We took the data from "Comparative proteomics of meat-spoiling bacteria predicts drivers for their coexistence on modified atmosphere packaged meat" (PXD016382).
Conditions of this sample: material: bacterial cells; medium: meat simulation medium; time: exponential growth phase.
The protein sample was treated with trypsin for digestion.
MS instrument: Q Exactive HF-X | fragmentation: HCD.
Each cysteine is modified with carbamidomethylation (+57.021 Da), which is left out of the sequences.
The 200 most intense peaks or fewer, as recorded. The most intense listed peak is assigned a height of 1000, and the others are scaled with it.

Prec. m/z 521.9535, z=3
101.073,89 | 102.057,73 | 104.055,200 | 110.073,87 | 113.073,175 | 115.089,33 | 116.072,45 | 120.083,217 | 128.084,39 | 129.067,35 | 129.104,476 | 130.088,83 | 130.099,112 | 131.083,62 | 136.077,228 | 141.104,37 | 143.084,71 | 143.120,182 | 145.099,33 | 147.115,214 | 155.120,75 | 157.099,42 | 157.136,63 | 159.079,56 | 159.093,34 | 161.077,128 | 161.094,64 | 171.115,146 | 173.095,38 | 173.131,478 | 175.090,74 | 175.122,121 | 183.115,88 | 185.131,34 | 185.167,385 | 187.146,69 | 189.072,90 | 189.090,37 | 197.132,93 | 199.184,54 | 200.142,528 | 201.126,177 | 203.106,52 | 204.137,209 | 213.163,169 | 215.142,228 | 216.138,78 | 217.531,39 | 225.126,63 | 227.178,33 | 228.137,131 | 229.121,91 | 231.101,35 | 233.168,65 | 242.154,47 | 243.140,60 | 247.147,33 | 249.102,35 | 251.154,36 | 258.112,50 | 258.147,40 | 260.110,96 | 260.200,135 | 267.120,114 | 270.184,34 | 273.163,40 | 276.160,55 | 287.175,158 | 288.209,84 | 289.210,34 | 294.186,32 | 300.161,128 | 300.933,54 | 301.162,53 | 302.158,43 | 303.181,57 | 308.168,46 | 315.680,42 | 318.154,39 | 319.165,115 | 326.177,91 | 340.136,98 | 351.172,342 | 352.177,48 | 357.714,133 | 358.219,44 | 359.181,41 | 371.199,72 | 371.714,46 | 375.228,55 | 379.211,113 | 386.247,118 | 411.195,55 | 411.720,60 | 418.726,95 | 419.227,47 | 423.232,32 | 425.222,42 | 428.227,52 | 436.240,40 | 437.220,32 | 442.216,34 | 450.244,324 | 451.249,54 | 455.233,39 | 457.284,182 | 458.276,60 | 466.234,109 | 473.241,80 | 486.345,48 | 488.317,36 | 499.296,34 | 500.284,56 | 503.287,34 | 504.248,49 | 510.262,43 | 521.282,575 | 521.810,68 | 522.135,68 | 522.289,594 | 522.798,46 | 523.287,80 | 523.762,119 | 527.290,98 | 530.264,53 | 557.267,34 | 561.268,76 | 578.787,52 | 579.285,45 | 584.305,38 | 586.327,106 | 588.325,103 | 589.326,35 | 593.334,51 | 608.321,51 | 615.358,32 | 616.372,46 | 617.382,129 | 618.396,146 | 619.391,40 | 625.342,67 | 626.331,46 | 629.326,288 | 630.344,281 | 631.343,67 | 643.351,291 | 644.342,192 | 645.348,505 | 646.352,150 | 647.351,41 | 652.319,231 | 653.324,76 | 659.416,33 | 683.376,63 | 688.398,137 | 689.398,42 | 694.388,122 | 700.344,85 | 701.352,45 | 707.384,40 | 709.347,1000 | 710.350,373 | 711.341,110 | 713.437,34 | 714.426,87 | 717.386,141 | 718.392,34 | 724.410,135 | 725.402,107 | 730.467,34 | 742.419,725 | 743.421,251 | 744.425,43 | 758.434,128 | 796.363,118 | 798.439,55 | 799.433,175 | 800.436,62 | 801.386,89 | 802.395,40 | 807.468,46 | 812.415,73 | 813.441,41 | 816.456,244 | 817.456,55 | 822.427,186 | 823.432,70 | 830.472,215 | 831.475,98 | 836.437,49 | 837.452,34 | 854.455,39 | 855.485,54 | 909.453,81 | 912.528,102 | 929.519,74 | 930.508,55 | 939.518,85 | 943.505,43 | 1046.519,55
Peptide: SKQEIGVIGMAVM[+15.9949]GK 0.99
Elemental formula: C66H118N18O21S2 | Share of listed intensity explained: 37% | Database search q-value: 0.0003 | Residues whose order the peaks leave open: S1-K2, Q3-E4, M10-A11
Explained peaks: {"147.115": "y1", "204.137": "y2", "351.172": "y3", "450.244": "y4", "652.319": "y6", "709.347": "y7", "822.427": "y8", "411.720": "y8++", "216.138": "b2", "473.241": "b4", "586.327": "b5", "643.351": "b6", "742.419": "b7", "371.714": "b7++", "912.528": "b9", "129.104": "y1-H2O", "130.088": "y1-NH3", "287.175": "y3-CH4SO", "386.247": "y4-CH4SO", "457.284": "y5-CH4SO", "588.325": "y6-CH4SO", "318.154": "y6-NH3++", "645.348": "y7-CH4SO", "758.434": "y8-CH4SO", "455.233": "b4-H2O", "625.342": "b6-H2O", "626.331": "b6-NH3", "724.410": "b7-H2O", "615.358": "a6", "714.426": "a7", "260.110": "int(GMA)", "270.184": "int(IGV)", "300.161": "int(EIG)", "302.158": "int(IGM)", "359.181": "int(GMAV)", "371.199": "int(QEI)", "499.296": "int(KQEI)", "101.073": "Imm-Q", "102.057": "Imm-E", "104.055": "Imm-M", "301.162": "int(EIG) isotope", "352.177": "y3 isotope", "451.249": "y4 isotope", "589.326": "y6-CH4SO isotope", "646.352": "y7-CH4SO isotope", "647.351": "y7-CH4SO 2nd isotope", "653.324": "y6 isotope", "710.350": "y7 isotope", "743.421": "b7 isotope", "744.425": "b7 2nd isotope", "823.432": "y8 isotope"}
Apparently also in the isolation window: NIQAEIDLK (2+, m/z 522.30): b2 228.137, y2 260.200, y3 375.228, y4 488.317, y6 688.398, y7 816.456